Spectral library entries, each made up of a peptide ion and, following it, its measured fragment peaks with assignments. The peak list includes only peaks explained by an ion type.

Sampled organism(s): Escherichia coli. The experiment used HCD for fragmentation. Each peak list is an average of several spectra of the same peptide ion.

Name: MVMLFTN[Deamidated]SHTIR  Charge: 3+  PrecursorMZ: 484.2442
104.053 ... 414 M immonium; 110.072 ... 90 H immonium; 120.081 ... 519 F immonium;
175.119 ... 143 y1; 203.121 ... 999 a2; 217.137 ... 611 ML-CO internal;
221.128 ... 84 FT-CO internal; 231.116 ... 375 b2; 233.165 ... 145 LF-CO internal;
245.132 ... 235 ML internal; 249.123 ... 59 FT internal; 261.159 ... 64 LF internal;
263.658 ... 33 y4^2; 288.203 ... 36 y2; 307.174 ... 69 y5^2;
344.199 ... 27 VML internal; 362.160 ... 59 b3; 364.688 ... 81 y6^2;
389.251 ... 67 y3; 392.200 ... 33 MLF internal; 406.207 ... 66 y7-H2O^2;
415.212 ... 131 y7^2; 479.741 ... 60 y8-H2O^2; 488.746 ... 111 y8^2;
526.310 ... 61 y4; 536.283 ... 27 y9-H2O^2; 545.287 ... 35 y9^2;
613.342 ... 273 y5; 710.357 ... 26 y6-H2O; 711.345 ... 26 y6-NH3;
728.368 ... 310 y6; 811.406 ... 36 y7-H2O; 829.416 ... 374 y7;
958.473 ... 37 y8-H2O; 976.484 ... 283 y8; 1089.568 ... 62 y9
Match probability: 99%

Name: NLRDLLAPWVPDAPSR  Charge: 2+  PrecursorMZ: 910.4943
159.092 ... 73 W immonium; 169.133 ... 78 VP-CO internal; 175.119 ... 99 y1;
197.129 ... 104 VP internal; 201.124 ... 63 DL-CO internal; 213.088 ... 73 PD internal;
228.135 ... 64 b2; 229.118 ... 76 DL internal; 430.241 ... 999 y4;
438.262 ... 78 b8-H2O^2; 499.264 ... 99 b4; 625.300 ... 82 y6-NH3;
642.325 ... 94 y6; 778.455 ... 83 b7-H2O; 796.467 ... 69 b7;
901.481 ... 89 prec-H2O^2; 901.980 ... 343 prec-NH3^2; 1024.518 ... 189 y9;
1178.666 ... 105 b10; 1321.727 ... 75 y12; 1390.747 ... 678 b12;
1436.770 ... 75 y13
Match probability: 99%

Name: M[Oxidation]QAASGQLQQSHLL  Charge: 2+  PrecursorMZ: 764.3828
200.103 ... 117 QA internal; 212.103 ... 261 b2-CH4SO; 225.099 ... 173 SH internal;
248.105 ... 72 a2; 251.150 ... 121 HL internal; 255.109 ... 94 SGQ-H2O internal;
258.090 ... 88 b2-H2O; 259.074 ... 400 b2-NH3; 273.120 ... 67 SGQ internal;
276.102 ... 999 b2; 283.140 ... 322 b3-CH4SO; 329.127 ... 83 b3-H2O;
330.109 ... 78 b3-NH3; 338.184 ... 132 SHL internal; 347.139 ... 890 b3;
354.179 ... 84 b4-CH4SO; 382.246 ... 227 y3; 418.176 ... 157 b4;
469.278 ... 163 y4; 579.328 ... 64 y5-H2O; 597.337 ... 124 y5;
707.383 ... 122 y6-H2O; 708.373 ... 120 y6-NH3; 725.389 ... 90 y6;
838.479 ... 129 y7; 1023.557 ... 160 y9; 1093.560 ... 75 y10-NH3;
1110.597 ... 243 y10; 1181.628 ... 203 y11; 1252.663 ... 191 y12
Match probability: 99%

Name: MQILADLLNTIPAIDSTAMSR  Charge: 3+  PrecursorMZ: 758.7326
169.097 ... 107 PA internal; 175.119 ... 89 y1; 187.144 ... 39 TI-CO internal;
188.103 ... 51 NT-CO internal; 197.129 ... 34 TI-H2O internal; 198.087 ... 99 NT-H2O internal;
215.139 ... 44 TI internal; 216.098 ... 63 NT internal; 228.134 ... 55 LN internal;
242.150 ... 43 QI internal; 243.080 ... 28 b2-NH3; 260.106 ... 196 b2;
373.190 ... 96 b3; 397.208 ... 36 PAID internal; 486.279 ... 47 b4;
524.758 ... 109 y10^2; 557.306 ... 45 b5; 652.304 ... 129 y6;
672.339 ... 71 b6; 767.330 ... 100 y7; 768.345 ... 28 y7 M+1;
785.423 ... 137 b7; 880.419 ... 93 y8; 881.434 ... 32 y8 M+1;
898.504 ... 71 b8; 951.458 ... 74 y9; 1048.509 ... 999 y10;
1095.586 ... 61 b10-H2O
Match probability: 99%